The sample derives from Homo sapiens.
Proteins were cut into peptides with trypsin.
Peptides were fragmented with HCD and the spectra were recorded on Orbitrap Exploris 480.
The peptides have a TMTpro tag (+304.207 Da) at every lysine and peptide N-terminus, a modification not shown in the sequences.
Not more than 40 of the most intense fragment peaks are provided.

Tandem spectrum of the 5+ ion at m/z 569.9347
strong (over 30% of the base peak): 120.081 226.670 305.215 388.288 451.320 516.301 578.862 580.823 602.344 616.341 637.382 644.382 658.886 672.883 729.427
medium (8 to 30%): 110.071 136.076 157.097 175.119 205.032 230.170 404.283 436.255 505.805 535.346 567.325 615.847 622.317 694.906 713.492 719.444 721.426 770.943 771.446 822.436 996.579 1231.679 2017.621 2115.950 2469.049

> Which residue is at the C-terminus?
Lysine (K).

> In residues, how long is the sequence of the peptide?
Length: 17 residues.

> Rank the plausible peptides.
VIRGWDEALLTMSKGEK, probability 99%

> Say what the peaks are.
305.215: tag ion
404.283: b1
451.320: y1
516.301: b6 2+
535.346: y4 2+
578.862: y5 2+
580.823: b7 2+
616.341: b8 2+
637.382: y3
644.382: y6 2+
672.883: b9 2+
694.906: y7 2+
729.427: b10 2+
770.943: b11-H2O 2+
771.446: b11-H2O 2+ M+1
1231.679: b8

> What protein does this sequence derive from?
Peptidyl-prolyl cis-trans isomerase FKBP3 (FKBP3, Q00688), residues 171 to 187.